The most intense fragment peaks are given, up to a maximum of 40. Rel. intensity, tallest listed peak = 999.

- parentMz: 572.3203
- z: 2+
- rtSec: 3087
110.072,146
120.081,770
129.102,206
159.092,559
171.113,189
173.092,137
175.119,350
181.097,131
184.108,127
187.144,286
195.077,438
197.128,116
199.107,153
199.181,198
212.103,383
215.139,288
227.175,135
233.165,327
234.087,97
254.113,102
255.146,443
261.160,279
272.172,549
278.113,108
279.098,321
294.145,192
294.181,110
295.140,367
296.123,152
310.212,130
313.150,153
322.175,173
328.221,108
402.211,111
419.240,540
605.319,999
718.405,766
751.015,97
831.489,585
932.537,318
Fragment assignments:
y1 +R: 175.119
y2 +P: 272.172
y3 +F: 419.240
y4 +W: 605.319
y5 +L: 718.405
y6 +L: 831.489
y7 +T: 932.537
b2 +NP: 212.103
b3 +T: 313.150
y2-NH3: 255.146
y3-NH3: 402.211
b2-NH3: 195.077
b3-H2O: 295.140
b3-NH3: 296.123
a2: 184.108
internal PT-CO: 171.113
internal PT-H2O: 181.097
internal TL-CO: 187.144
internal TL-H2O: 197.128
internal PT: 199.107
internal LL-CO: 199.181
internal TL: 215.139
internal LL: 227.175
internal TLL-H2O: 310.212
internal TLL: 328.221
imm. F: 120.081
imm. W: 159.092
Best hit: NPTLLWFPR, 0.99
Modifications: none
Calculated monoisotopic mass: 1142.6237 Da
Intensity explained: 80%
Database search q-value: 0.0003
Precursor neutral mass: 1142.626 Da
Order taken from the database: N1-P2

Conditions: Species: Macrostomum lignano. Sample details: strain: DV1. The peptides result from digestion with trypsin. Run on Q Exactive, fragmented with HCD.